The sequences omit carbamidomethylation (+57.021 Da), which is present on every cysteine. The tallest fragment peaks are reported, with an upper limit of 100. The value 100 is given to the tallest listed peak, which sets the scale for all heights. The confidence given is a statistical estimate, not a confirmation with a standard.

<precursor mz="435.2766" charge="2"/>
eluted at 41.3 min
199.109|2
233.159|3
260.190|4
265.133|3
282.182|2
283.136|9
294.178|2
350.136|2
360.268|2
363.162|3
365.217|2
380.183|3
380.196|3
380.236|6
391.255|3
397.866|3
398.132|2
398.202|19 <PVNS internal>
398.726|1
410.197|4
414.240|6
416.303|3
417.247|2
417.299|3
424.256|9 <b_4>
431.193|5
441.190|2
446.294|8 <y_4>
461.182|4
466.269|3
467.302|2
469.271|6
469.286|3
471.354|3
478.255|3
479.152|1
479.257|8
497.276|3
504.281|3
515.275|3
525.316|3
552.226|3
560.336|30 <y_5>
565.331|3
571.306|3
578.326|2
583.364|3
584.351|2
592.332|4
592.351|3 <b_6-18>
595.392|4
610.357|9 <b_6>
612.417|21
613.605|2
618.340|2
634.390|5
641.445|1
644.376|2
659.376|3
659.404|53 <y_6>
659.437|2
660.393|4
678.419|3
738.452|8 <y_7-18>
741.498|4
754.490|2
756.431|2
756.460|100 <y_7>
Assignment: LPVNSVLK
Conf.: 99%
Elemental formula: C40H72N10O11
Share of listed intensity explained: 54%
Backbone bonds with an ion: 5 of 7
Observed mass: 868.539 Da

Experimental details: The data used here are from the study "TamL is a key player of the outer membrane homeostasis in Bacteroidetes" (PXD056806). Sample organism: Flavobacterium johnsoniae. Conditions of this sample: medium: CYE medium. Protease for the digest: trypsin. Which instrument? timsTOF Pro.